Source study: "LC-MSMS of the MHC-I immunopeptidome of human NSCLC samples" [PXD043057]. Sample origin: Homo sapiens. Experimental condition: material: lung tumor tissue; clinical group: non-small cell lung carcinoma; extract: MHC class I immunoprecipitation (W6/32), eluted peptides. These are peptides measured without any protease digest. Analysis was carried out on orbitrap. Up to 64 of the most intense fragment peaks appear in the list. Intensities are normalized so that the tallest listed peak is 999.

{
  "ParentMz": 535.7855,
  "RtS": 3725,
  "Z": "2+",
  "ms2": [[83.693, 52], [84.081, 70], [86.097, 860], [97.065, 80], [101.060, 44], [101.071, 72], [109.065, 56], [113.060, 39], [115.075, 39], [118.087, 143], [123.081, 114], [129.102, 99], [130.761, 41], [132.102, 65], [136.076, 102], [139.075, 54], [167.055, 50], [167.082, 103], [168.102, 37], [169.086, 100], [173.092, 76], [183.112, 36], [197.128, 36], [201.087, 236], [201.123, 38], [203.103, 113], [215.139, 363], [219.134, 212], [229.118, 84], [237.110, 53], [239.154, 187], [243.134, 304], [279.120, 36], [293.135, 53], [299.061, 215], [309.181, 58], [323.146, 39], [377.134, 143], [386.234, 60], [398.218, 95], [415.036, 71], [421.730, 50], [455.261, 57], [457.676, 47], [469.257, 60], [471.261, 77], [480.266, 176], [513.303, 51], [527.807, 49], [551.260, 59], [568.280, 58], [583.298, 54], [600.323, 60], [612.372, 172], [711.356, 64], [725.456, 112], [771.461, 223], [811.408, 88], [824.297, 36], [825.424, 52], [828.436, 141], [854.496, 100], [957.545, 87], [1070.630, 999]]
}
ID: LEFLHANQV
Certainty: 0.98
Mods: none
Elemental formula: C49H75N13O14
Monoisotopic mass: 1069.5556 Da
Precursor mass error: +0.7 ppm
Intensity explained: 32%
Cleavages seen: 4 of 8
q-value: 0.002
Protein: Serine/threonine-protein kinase PAK 2 (PAK2, Q13177)
Protein's organism: Homo sapiens
Peak assignments: 118.087 = y1, 568.280 = y5, 828.436 = y7, 243.134 = b2, 825.424 = b7, 229.118 = y2-NH3, 551.260 = y5-NH3, 811.408 = y7-NH3, 215.139 = a2, 323.146 = int HAN, 398.218 = int FLH, 469.257 = int FLHA, 86.097 = immonium L/I, 101.071 = immonium Q